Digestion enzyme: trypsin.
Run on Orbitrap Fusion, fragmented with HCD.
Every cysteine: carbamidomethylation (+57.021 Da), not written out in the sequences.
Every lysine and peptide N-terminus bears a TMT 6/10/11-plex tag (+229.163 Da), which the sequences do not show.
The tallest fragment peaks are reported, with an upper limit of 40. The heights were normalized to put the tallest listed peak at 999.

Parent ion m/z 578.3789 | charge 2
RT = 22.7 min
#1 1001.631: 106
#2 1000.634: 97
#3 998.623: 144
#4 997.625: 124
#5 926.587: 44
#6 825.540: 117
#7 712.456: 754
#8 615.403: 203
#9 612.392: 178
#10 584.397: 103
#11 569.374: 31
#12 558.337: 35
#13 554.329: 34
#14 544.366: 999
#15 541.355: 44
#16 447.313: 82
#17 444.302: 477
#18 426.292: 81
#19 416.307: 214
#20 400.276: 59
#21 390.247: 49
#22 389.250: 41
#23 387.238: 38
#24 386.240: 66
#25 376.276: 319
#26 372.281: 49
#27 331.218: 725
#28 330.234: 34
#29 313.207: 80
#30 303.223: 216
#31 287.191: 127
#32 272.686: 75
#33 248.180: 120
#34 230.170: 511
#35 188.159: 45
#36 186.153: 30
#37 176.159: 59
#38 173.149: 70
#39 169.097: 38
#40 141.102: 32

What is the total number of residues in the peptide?
7 amino acid residues.

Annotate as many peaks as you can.
int(PA-CO) 141.10, int(PA) 169.10, whole tag 230.17, a1+ 303.22, b1+ 331.22, y1+ 376.28, a2+ 416.31, b2-H2O+ 426.29, b2+ 444.30, y2+ 447.31, b3+ 541.36, y3+ 544.37, prec-H2O++ 569.37, a4+ 584.40, b4+ 612.39, y4+ 615.40, y5+ 712.46, y6+ 825.54

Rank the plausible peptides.
1. TLPAPAK - confident

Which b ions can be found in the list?
b1, b2, b3 and b4.

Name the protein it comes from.
Copine-1 (Cpne1, D4A1R8), residues 522 to 528.

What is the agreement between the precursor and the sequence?
The m/z should be 578.3787 in theory, so the error is +0.3 ppm.

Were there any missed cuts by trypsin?
No missed sites.